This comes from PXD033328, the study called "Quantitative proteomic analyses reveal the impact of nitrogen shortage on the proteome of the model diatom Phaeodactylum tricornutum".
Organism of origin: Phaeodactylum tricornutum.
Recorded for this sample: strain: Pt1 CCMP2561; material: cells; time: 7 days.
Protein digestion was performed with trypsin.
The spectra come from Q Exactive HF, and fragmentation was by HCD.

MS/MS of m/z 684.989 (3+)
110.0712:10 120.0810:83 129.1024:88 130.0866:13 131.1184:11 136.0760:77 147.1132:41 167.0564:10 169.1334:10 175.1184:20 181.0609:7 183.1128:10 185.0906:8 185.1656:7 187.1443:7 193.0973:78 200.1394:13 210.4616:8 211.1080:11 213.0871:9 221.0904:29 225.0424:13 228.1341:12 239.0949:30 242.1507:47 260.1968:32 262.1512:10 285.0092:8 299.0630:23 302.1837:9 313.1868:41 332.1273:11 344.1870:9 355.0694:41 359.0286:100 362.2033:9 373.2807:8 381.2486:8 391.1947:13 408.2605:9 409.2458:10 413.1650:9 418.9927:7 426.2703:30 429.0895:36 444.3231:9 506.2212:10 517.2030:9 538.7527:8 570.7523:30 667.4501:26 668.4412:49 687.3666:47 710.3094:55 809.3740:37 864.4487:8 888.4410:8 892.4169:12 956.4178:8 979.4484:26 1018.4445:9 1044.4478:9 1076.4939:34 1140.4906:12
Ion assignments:
m/z 147.1132: y1
m/z 362.2033: y3
m/z 687.3666: y6
m/z 344.1870: y6 2+
m/z 888.4410: y8
m/z 221.0904: b2
m/z 1018.4445: b10
m/z 129.1024: y1-H2O
m/z 130.0866: y1-NH3
m/z 193.0973: a2
m/z 413.1650: PDAE internal
m/z 120.0810: immonium F
m/z 136.0760: immonium Y
Suggested sequence: GYADAKPDAEFSNPVESQK, probability 90%
Formula: C89H133N23O33; Calculated mass: 2051.9436 Da; Explained intensity: 34%; Cleavages seen: 6 of 18; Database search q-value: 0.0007; Neutral mass: 2051.945 Da